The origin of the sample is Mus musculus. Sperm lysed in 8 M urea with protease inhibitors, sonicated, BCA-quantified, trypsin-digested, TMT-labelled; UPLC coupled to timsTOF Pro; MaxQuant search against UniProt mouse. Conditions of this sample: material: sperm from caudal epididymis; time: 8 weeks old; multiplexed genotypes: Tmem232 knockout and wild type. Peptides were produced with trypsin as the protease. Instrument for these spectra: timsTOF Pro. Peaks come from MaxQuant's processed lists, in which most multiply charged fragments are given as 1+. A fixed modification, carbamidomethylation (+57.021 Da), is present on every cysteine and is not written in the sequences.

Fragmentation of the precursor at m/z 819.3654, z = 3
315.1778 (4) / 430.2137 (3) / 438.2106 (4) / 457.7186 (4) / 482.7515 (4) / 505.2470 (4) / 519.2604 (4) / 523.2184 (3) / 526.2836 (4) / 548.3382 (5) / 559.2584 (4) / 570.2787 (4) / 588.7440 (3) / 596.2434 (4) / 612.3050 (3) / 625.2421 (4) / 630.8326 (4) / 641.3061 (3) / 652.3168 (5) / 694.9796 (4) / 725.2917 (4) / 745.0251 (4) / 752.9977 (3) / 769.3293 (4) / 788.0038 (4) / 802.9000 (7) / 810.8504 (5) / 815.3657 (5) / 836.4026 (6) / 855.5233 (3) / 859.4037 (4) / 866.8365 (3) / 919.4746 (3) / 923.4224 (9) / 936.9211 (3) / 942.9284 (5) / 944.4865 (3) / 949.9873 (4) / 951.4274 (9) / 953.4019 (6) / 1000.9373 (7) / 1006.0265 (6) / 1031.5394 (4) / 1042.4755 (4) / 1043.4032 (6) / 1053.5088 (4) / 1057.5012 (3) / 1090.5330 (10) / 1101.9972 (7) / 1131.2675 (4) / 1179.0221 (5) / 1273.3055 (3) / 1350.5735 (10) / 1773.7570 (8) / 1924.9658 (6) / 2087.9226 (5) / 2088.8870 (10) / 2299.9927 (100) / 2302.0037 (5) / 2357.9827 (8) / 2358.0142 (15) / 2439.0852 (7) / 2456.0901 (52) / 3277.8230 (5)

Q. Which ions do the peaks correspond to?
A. y4 = 505.2470; y5 +F = 652.3168; y7 +PS = 836.4026; y8 +S = 923.4224; y14 = 1773.7570; y15^2 +Q = 951.4274; y16^2 +V = 1000.9373; y17 +S = 2087.9226; y18^2 +D = 1101.9972; y19 +P = 2299.9927; y20^2 +G = 1179.0221; b14^2 = 810.8504; precursor = 2456.0901

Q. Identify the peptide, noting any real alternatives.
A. VGPDSVQCYHFGWSPSFPTCK (99%)

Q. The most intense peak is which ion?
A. At m/z 2299.9927: y19, corresponding to the last 19 residues (PDSVQCYHFGWSPSFPTCK), charge 1+.

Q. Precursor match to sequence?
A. Theoretical m/z = 819.3648, thus error = +0.7 ppm.

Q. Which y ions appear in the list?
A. y4, y5, y7, y8, y14, y15, y16, y17, y18, y19 and y20.

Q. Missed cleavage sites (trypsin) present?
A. Count: 0.